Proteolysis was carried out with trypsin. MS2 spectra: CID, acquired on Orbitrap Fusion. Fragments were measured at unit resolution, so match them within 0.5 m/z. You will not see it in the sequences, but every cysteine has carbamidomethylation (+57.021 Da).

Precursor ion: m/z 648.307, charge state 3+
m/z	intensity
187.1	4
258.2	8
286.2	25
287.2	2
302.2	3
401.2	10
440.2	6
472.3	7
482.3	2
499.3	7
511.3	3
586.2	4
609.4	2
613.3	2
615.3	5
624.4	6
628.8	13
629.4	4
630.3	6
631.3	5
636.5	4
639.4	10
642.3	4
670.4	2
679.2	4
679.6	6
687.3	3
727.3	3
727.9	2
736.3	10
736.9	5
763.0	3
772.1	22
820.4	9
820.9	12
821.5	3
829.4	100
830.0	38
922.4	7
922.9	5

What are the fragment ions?
* 258.2 = a2
* 286.2 = b2
* 401.2 = b3
* 440.2 = y4
* 472.3 = b4
* 511.3 = y5
* 586.2 = b5
* 624.4 = y6
* 628.8 = y12++
* 687.3 = b6
* 736.3 = y14++
* 772.1 = y15++ or b15-H2O++
* 820.4 = y16-H2O++
* 829.4 = y16++
* 922.4 = y17++

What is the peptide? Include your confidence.
VWDANTGTCSQVLAGHAR - confident

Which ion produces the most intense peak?
m/z 829.4 represents y16++, namely the last 16 residues (DANTGTCSQVLAGHAR), charge 2+.

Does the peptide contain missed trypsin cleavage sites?
None were missed.

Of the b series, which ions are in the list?
b2, b3, b4, b5 and b6.